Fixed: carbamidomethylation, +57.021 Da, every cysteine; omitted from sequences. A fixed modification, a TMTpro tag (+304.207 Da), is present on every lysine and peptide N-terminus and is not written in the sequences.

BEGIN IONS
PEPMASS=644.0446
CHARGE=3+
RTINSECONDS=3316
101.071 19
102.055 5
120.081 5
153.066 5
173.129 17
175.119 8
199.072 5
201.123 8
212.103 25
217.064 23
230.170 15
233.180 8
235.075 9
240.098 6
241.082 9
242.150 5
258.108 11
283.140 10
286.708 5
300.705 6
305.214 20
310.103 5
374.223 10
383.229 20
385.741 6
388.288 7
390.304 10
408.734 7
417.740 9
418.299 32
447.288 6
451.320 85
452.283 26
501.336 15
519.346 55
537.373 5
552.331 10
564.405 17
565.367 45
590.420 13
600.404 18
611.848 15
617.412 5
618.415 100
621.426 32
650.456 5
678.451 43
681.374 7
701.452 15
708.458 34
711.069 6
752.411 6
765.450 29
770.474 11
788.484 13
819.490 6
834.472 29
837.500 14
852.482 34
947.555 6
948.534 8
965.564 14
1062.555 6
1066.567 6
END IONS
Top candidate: LTVM(+15.99)SLQESGLK
How sure: high
PTMs: oxidation on M4 | Precursor mass error: +0.9 ppm | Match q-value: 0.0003 | Measured neutral mass: 1929.112 Da | Order not shown by the fragments: none
Fragment assignments: 101.071 Q immonium, 102.055 E immonium, 173.129 internal TV-CO, 201.123 internal TV, 217.064 internal M(+15.99)S-H2O, 235.075 internal M(+15.99)S, 240.098 internal QE-H2O, 242.150 internal LQ, 258.108 internal QE, 305.214 intact tag, 390.304 a1, 418.299 b1, 451.320 y1, 501.336 b2-H2O, 519.346 b2, 564.405 y2, 590.420 a3, 600.404 b3-H2O, 618.415 b3, 621.426 y3, 701.452 b4-CH4SO, 708.458 y4, 765.450 b4, 788.484 b5-CH4SO, 819.490 y5-H2O, 834.472 b5-H2O, 837.500 y5, 852.482 b5, 947.555 b6-H2O, 948.534 y6-NH3, 965.564 b6

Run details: Derived from Homo sapiens. Sample details: strain: PC3; fraction: 18. The proteins were cleaved with trypsin. The instrument in this experiment was Q Exactive; ions were fragmented by HCD.